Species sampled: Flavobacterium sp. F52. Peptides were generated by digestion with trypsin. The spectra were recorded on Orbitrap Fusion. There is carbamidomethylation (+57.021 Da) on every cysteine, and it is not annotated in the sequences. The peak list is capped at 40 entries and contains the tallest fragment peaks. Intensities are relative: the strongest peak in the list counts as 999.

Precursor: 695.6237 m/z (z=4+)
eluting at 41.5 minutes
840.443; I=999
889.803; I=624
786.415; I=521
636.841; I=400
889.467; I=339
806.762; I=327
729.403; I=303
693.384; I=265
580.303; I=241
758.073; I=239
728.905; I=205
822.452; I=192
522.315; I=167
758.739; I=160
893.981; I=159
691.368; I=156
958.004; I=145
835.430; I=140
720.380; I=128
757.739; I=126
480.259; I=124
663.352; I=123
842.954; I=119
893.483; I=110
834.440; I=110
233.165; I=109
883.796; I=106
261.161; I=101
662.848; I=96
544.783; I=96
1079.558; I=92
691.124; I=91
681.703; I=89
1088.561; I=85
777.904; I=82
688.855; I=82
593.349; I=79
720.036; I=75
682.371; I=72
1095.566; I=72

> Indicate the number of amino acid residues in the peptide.
Length: 24 residues.

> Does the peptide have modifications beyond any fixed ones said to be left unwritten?
No, there is none to report.

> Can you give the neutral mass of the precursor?
Take the m/z, subtract 1.00728, multiply what remains by 4, and you get 2778.466 Da.

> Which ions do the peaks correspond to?
522.315 y4; 593.349 y5; 822.452 y7; 480.259 y8 2+; 1088.561 y9; 544.783 y9 2+; 580.303 y10 2+; 636.841 y11 2+; 693.384 y12 2+; 728.905 y13 2+; 786.415 y14 2+; 842.954 y15 2+; 893.483 y16 2+; 958.004 y17 2+; 681.703 y18 3+; 1079.558 y19 2+; 720.036 y19 3+; 757.739 y20 3+; 806.762 y21 3+; 840.443 y22 3+; 889.467 y23 3+; 261.161 b2; 1095.566 b9; 720.380 y13-NH3 2+; 777.904 y14-NH3 2+; 834.440 y15-NH3 2+; 688.855 b12-H2O 2+; 233.165 a2; 691.124 precursor-H2O 4+; 691.368 precursor-NH3 4+; 729.403 y13 2+ isotope; 758.073 y20 3+ isotope; 889.803 y23 3+ isotope; 893.981 y16 2+ isotope

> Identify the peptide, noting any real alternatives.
{"IFTFLDKETIDALIAEHQTAPHLR": "very high, 99%"}

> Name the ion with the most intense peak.
That's y22 3+ at m/z 840.443, in other words the last 22 residues (TFLDKETIDALIAEHQTAPHLR), charge 3+.

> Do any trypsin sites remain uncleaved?
Missed cleavages: 1; C-terminal to K7.

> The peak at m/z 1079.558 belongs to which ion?
The peak at m/z 1079.558 is assigned to y19 2+, which represents the last 19 residues (DKETIDALIAEHQTAPHLR), charge 2+.